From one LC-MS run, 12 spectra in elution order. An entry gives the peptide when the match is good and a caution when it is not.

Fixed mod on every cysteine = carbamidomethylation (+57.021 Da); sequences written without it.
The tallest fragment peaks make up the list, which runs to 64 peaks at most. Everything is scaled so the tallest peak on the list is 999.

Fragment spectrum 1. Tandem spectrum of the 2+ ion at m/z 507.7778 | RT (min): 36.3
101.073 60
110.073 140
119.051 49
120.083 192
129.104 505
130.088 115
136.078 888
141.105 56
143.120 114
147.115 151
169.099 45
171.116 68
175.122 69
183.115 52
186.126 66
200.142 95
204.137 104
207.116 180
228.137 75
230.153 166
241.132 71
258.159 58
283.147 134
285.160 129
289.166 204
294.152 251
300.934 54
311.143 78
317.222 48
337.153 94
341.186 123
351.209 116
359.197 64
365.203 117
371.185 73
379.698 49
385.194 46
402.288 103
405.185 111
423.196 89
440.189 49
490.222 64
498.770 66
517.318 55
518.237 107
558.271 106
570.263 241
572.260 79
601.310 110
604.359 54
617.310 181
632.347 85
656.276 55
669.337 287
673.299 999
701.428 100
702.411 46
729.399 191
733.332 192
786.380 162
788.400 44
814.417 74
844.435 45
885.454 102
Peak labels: y1 +R 175.122, y2 +N 289.166, y4 +NN(deam) 518.237, y5 +V 617.310, y7 +NI 844.435, b2 +GL 171.116, b3 +N 285.160, a2 143.120, parent-H2O^2 498.770
First choice: GLNIVNN(deam)NR
ID confidence: 60%
Next best: GLNIVN(deam)NNR (prob. 20%); anything else (prob. 20%)

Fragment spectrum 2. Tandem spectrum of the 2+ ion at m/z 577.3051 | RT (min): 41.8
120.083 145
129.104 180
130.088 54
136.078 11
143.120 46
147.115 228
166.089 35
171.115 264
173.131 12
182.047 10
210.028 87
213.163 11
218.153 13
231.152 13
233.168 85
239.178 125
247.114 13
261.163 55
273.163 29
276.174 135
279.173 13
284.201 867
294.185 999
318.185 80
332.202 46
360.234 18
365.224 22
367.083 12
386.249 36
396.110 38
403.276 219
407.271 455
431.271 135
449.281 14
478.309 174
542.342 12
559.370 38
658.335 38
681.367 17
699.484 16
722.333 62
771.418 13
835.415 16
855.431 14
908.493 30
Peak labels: no ion series assigned
First choice: none found

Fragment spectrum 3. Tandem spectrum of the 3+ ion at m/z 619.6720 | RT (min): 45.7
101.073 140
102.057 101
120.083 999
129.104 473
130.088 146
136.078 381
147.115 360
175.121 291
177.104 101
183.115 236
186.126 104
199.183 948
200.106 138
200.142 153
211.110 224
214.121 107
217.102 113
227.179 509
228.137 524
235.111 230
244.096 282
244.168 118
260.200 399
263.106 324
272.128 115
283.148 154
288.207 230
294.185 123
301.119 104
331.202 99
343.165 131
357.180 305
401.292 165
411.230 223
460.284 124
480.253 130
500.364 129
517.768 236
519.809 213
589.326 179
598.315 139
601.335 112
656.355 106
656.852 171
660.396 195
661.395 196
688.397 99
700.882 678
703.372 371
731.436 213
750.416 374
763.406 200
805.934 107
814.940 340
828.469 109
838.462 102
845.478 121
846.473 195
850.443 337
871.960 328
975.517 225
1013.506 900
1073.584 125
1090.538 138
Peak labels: y1 +K 147.115, y2 +L 260.200, y4 +AE 460.284, y5 +E 589.326, y6 +V 688.397, y10^2 601.335, y12^2 +AQ 700.882, y13^2 +V 750.416, y14^2 +E 814.940, y15^2 +N 871.960, b2 +IN 228.137, b3 +E 357.180, y1-H2O 129.104, y1-NH3 130.088, y11-H2O^2 656.355, y11-NH3^2 656.852, y14-H2O^2 805.934, b2-NH3 211.110, a2 200.142, NEV internal 343.165, imm Q 101.073, imm E 102.057
First choice: INEVAQQEQKVEAELK picked at isotope +1
ID confidence: 99%
Next best: none
Cleavages seen: 10 of 15

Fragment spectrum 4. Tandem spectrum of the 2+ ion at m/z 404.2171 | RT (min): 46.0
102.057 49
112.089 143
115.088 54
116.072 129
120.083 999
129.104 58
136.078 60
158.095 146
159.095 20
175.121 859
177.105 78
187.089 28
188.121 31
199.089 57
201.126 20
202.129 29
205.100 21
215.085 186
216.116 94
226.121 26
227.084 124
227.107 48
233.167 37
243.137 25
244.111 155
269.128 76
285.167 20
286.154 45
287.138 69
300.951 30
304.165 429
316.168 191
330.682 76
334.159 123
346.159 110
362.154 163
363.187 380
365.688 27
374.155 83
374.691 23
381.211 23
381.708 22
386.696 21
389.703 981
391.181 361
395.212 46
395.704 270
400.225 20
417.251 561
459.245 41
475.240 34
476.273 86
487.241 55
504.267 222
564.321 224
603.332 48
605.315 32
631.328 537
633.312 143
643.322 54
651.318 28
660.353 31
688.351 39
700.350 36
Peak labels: no ion series assigned
First choice: unidentified

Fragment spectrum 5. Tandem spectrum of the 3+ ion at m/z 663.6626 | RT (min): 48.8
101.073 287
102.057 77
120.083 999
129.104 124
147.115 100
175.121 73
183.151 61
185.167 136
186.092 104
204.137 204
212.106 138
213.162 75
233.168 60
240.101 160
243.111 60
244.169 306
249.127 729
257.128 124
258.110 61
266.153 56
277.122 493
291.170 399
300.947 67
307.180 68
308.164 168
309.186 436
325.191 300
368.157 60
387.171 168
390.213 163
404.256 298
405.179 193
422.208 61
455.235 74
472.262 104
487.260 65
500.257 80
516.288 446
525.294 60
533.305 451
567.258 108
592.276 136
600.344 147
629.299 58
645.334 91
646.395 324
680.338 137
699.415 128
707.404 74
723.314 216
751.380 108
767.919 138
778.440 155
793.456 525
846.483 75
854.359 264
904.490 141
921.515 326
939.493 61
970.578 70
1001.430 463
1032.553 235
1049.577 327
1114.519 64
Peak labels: y1 +K 147.115, y2 +P 244.169, y4 +QD 487.260, y5 +I 600.344, y6 +V 699.415, y7 +F 846.483, b5 567.258, b6 +I 680.338, b7 +A 751.380, y1-H2O 129.104, y8-H2O^2 472.262, imm Q 101.073, imm E 102.057, imm F 120.083
First choice: NSHDLIAM(ox)EDFVIQDPK picked at isotope +1
ID confidence: 95%
Next best: none
Cleavages seen: 9 of 16

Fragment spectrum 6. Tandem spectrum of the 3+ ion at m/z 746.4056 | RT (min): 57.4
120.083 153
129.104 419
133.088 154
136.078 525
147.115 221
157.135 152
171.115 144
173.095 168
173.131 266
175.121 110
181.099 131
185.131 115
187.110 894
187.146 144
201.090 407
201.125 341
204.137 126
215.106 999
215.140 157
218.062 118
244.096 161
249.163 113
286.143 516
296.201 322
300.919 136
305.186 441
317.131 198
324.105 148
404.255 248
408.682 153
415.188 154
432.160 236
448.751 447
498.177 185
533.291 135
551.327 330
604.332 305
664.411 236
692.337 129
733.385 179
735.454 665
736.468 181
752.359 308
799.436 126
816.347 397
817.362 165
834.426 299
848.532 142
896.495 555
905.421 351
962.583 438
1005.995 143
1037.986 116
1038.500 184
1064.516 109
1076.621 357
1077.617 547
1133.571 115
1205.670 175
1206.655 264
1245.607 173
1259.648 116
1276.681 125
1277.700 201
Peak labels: y1 +R 175.121, y4 +MIN 533.291, y5 +A 604.332, y7 +TE 834.426, y10 +DIA 1133.571, imm Y 136.078
First choice: LKGYEAVTIQDIATEAMINR picked at isotope +1
ID confidence: 75%
Next best: KPHACGTNAWRVTRVGADIK (prob. 5%); anything else (prob. 20%)

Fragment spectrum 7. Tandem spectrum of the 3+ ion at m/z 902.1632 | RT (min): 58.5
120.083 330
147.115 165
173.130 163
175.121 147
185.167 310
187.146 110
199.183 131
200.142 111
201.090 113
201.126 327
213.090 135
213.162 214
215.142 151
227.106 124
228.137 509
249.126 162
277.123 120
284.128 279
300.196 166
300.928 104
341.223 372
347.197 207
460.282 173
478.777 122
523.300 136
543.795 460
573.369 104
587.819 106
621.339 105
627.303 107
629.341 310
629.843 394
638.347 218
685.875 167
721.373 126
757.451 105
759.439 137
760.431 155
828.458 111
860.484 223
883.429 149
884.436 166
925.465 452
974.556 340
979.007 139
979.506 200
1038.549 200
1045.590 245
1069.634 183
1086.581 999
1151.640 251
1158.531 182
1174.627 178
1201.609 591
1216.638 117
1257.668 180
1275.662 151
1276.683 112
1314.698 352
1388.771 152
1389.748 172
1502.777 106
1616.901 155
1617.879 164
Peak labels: y1 +K 147.115, y3 +AE 347.197, y4 +I 460.282, y5 +I 573.369, y7 +GE 759.439, y8 +T 860.484, y10 +PE 1086.581, y10^2 543.795, y11 +D 1201.609, y12 +I 1314.698, b8 974.556, b9 +A 1045.590, b9^2 523.300, b10 +E 1174.627, b10^2 587.819, b11^2 +T 638.347, b12 +L 1388.771, b8-H2O^2 478.777, b11-H2O 1257.668, b11-H2O^2 629.341, TL-CO internal 187.146, AE internal 201.090, DP internal 213.090, TL internal 215.142, PE internal 227.106, PETGEI internal 627.303, imm F 120.083, b11-H2O^2 M+1 629.843
First choice: TRLFNQTLAETLIDPETGEIIAEK picked at isotope +2
ID confidence: 99%
Next best: none
Cleavages seen: 13 of 23

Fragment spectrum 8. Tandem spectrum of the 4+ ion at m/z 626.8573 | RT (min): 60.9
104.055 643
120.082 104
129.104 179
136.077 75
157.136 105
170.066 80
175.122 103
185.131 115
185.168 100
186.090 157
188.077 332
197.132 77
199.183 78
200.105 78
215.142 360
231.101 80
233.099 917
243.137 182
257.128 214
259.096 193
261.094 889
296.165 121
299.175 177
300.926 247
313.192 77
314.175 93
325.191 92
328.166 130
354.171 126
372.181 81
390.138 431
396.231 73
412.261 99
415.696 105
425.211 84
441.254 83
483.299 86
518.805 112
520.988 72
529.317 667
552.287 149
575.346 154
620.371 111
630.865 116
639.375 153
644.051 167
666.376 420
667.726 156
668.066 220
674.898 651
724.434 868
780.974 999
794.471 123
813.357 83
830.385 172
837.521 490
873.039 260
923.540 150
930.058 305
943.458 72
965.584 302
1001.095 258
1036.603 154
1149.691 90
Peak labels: y1 +R 175.122, y5 529.317, y6 +H 666.376, y7 +K 794.471, y9 +LE 1036.603, y9^2 518.805, y10 +L 1149.691, y10^2 575.346, y11^2 +Q 639.375, y12^2 +A 674.898, y13^2 +V 724.434, y14^2 +L 780.974, y14^3 520.988, y15^2 +L 837.521, y16^2 +A 873.039, y17^2 +N 930.058, y17^3 620.371, y18^2 +A 965.584, y18^3 644.051, y19^2 +A 1001.095, y19^3 667.726, b2 +ME 261.094, b3 +E 390.138, b8 830.385, b9 +L 943.458, y11-NH3^2 630.865, b8-NH3 813.357, a2 233.099, LA-CO internal 157.136, LA internal 185.131, AN internal 186.090, AQ internal 200.105, EL-CO internal 215.142, EE-CO internal 231.101, EL internal 243.137, AAN internal 257.128, EE internal 259.096, ELA-H2O internal 296.165, NAL internal 299.175, AQL internal 313.192, ELA internal 314.175, AANA internal 328.166, EEL-H2O internal 354.171, EEL internal 372.181, NALL internal 412.261, imm M 104.055, y19^3 M+1 668.066
First choice: MEELAANALLVAQLLEKHPSVAR picked at isotope +1
ID confidence: 99%
Next best: none
Cleavages seen: 17 of 22

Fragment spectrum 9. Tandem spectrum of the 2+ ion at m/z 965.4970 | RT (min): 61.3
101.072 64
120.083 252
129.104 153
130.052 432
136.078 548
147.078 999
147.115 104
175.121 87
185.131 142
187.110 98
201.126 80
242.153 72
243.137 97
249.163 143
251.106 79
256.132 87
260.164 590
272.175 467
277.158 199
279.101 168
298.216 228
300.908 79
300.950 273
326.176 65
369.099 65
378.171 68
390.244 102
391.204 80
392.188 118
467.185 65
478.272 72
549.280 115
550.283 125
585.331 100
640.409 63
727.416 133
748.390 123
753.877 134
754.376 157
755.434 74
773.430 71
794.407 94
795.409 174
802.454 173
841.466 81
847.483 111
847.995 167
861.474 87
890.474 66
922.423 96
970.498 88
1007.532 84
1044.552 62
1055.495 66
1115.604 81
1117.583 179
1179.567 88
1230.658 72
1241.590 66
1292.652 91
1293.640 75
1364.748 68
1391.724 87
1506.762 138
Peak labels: y1 +Q 147.078, y2 +L 260.164, b2 +VS 187.110, b9 922.423, b11 +KE 1179.567, b12 +L 1292.652, b13 +V 1391.724, b14 +D 1506.762, b14^2 753.877, y1-NH3 130.052, y2-H2O 242.153, y2-NH3 243.137, b3-H2O 256.132, VDY internal 378.171, DYL internal 392.188, SSYE internal 467.185, imm Q 101.072, imm Y 136.078, b14^2 M+1 754.376
First choice: VSSYEDAGIKELVDYLQ picked at isotope +1
ID confidence: 99%
Next best: none
Cleavages seen: 8 of 16

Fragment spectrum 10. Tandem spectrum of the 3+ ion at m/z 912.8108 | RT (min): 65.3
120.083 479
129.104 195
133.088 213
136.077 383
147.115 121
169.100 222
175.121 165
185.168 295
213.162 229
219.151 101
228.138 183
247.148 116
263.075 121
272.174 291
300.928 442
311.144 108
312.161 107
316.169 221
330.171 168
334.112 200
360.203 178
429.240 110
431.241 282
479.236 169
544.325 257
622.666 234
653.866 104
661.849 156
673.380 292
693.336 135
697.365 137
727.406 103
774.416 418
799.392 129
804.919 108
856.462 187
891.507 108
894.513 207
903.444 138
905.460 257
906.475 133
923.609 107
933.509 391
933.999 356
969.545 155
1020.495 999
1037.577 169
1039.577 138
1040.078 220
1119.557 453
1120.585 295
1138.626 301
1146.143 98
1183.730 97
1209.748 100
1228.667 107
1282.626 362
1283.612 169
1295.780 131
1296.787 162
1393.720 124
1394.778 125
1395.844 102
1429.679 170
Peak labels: y1 +R 175.121, y3 +NA 360.203, y4 +A 431.241, y5 +L 544.325, y7 +TE 774.416, y8 +M 905.460, y9 +D 1020.495, y10 +V 1119.557, y11 +Y 1282.626, y12 +F 1429.679, y14^2 +PA 799.392, b9 1037.577, b10 +T 1138.626, b12^2 +PA 653.866, b13^2 +F 727.406, parent-H2O^3 906.475, PA internal 169.100, FY internal 311.144, PAF internal 316.169, PAFY internal 479.236, PAFYVD internal 693.336, imm F 120.083, imm Y 136.077
First choice: IGIDKLSFYTPAFYVDMTELANAR picked at isotope +1
ID confidence: 99%
Next best: none
Cleavages seen: 12 of 23

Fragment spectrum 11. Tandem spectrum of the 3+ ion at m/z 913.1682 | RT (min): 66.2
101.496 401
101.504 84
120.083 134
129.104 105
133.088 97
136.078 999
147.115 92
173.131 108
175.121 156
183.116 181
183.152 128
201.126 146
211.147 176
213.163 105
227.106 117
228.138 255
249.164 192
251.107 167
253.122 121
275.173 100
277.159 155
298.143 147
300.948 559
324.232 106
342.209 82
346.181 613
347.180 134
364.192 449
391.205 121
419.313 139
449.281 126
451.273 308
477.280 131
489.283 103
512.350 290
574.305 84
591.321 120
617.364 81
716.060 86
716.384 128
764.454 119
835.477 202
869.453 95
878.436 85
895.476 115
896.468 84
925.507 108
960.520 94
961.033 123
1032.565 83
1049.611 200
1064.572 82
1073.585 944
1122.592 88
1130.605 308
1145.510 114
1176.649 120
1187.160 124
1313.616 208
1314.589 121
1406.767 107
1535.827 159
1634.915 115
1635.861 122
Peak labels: y1 +K 147.115, y2 +Q 275.173, y5 +DKV 617.364, y7 +AF 835.477, y9 +TL 1049.611, y12 +EEV 1406.767, y13 +E 1535.827, y17^2 960.520, y19^2 +PE 1073.585, y20^2 +N 1130.605, y21^2 +L 1187.160, b2 +LS 201.126, b3 +Y 364.192, b4 +L 477.280, b5 +N 591.321, y1-H2O 129.104, y19-H2O^2 1064.572, b2-H2O 183.116, b3-H2O 346.181, a2 173.131, a4 449.281, LV internal 213.163, PE internal 227.106, LN internal 228.138, YL-CO internal 249.164, SY internal 251.107, YL internal 277.159, PEA internal 298.143, LVE internal 342.209, YLN internal 391.205, imm F 120.083, imm Y 136.078
First choice: LSYLNPEATLVEEEVTLAFDKVQK picked at isotope +1
ID confidence: 90%
Next best: none
Cleavages seen: 12 of 23

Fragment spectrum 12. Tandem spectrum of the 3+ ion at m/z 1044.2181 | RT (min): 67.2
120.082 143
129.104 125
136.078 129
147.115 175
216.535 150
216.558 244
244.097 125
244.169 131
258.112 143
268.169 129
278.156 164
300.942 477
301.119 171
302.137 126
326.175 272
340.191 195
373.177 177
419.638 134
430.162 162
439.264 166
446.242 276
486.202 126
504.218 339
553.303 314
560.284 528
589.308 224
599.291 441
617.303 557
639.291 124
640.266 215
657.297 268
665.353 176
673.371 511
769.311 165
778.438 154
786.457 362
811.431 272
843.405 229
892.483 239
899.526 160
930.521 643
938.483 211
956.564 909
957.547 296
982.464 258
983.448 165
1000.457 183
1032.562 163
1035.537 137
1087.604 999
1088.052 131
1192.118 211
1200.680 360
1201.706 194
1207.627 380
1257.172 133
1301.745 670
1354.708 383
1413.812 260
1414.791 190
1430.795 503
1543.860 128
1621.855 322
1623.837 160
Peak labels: y1 +K 147.115, y2 +M 278.156, y9 930.521, y11 +YN 1207.627, y12 +F 1354.708, y15 +PGL 1621.855, y15^2 811.431, y23^2 1257.172, b5 504.218, b6 +L 617.303, b8 +PE 843.405, y1-H2O 129.104, b5-H2O 486.202, b6-H2O 599.291, b9-H2O 938.483, b10-H2O 1035.537, a6 589.308, PGL internal 268.169, ATE internal 302.137, PVE internal 326.175, LPE internal 340.191, ATEA internal 373.177, PVEIN internal 553.303, PEIPVE internal 665.353, imm F 120.082, imm Y 136.078
First choice: MATEALPEIPVEINPGLFYNPSQAGLVMK picked at isotope +1
ID confidence: 85%
Next best: anything else (prob. 15%)
Cleavages seen: 9 of 28

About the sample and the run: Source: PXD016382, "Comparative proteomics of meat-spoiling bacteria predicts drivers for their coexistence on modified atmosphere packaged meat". Peptides were produced with trypsin as the protease. The fragmentation method was HCD, and the measurements were made on Q Exactive HF-X.